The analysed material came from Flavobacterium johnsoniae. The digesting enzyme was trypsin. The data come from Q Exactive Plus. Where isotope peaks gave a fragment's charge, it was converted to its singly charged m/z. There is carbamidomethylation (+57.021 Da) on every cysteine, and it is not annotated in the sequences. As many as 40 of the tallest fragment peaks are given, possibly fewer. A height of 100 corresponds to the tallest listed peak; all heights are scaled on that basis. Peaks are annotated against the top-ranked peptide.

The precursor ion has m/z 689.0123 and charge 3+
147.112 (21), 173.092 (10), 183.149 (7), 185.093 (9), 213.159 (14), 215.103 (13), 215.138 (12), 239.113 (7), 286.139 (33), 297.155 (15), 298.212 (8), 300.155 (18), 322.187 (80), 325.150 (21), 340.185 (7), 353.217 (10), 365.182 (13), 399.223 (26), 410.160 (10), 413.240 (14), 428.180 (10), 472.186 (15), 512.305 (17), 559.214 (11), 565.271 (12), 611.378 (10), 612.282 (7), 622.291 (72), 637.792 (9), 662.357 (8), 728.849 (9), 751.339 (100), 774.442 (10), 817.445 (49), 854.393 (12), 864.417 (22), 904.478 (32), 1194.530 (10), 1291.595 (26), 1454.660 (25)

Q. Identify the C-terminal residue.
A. Arginine (R).

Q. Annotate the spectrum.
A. 322.187 y2; 565.271 y5; 622.291 y6; 751.339 y7; 864.417 y8; 1194.530 y11; 1291.595 y12; 1454.660 y13; 215.103 b2; 286.139 b3; 399.223 b4; 512.305 b5; 611.378 b6; 774.442 b7; 637.792 y12-NH3++; 213.159 internal-LV; 215.138 internal-TL; 298.212 internal-AIL; 300.155 internal-DAI; 413.240 internal-DAIL; 428.180 internal-PDNT

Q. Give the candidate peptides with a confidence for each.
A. VDAILVYPDNTLEGGADFR
Conf.: high, 99%

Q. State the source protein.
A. Glutathione hydrolase proenzyme (SAMN05444388_11428, A0A1M5UKB5), residues 534 to 552.

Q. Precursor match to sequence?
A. The calculated value is m/z 689.0127, and the resulting error is -0.6 ppm.

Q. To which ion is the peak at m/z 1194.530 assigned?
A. m/z 1194.530 represents y11, namely the last 11 residues (DNTLEGGADFR), charge 1+.